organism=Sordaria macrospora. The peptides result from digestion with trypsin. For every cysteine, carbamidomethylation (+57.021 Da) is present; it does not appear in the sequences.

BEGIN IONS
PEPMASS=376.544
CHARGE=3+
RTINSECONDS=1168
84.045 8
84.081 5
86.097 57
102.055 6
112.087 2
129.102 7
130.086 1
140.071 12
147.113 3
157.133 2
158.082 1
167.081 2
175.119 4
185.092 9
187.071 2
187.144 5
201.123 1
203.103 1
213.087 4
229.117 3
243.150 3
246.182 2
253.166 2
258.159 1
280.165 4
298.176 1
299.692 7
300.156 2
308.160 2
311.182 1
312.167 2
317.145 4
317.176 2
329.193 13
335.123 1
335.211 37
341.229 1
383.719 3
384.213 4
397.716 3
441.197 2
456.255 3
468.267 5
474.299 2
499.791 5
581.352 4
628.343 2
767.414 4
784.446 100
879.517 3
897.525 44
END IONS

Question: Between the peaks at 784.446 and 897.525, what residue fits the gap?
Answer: A difference of 113.079 is observed; it matches leucine or isoleucine (L/I), residue mass 113.084.

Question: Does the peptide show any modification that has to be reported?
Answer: Nope.

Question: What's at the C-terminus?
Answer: Arginine [R].

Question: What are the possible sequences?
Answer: ETIDAIRPGR
Conf.: very strong

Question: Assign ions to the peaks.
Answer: 84.045 = imm E-18; 86.097 = imm L/I; 102.055 = a1; 112.087 = imm R-17; 175.119 = y1; 187.071 = internal-DA; 201.123 = internal-ID-28; 203.103 = a2; 213.087 = b2-18; 229.117 = internal-ID; 243.150 = y4^2; 299.692 = y5^2; 300.156 = internal-IDA; 311.182 = y3-18; 312.167 = y3-17; 329.193 = y3; 335.211 = y6^2; 341.229 = internal-AIR; 383.719 = y7-18^2; 384.213 = y7-17^2; 441.197 = b4-18; 456.255 = internal-DAIR; 468.267 = y4-17; 499.791 = y9^2; 581.352 = y5-17; 767.414 = y7-17; 784.446 = y7; 879.517 = y8-18; 897.525 = y8

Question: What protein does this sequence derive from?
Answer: Xaa-Pro aminopeptidase (SMACR_02260, A0A8S8ZKV1), residues 361 to 370.

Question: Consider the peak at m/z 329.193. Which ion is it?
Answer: m/z 329.193, ion y3, the last 3 residues (PGR), charge 1+.

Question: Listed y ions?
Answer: y1, y3, y4, y5, y6, y7, y8 and y9.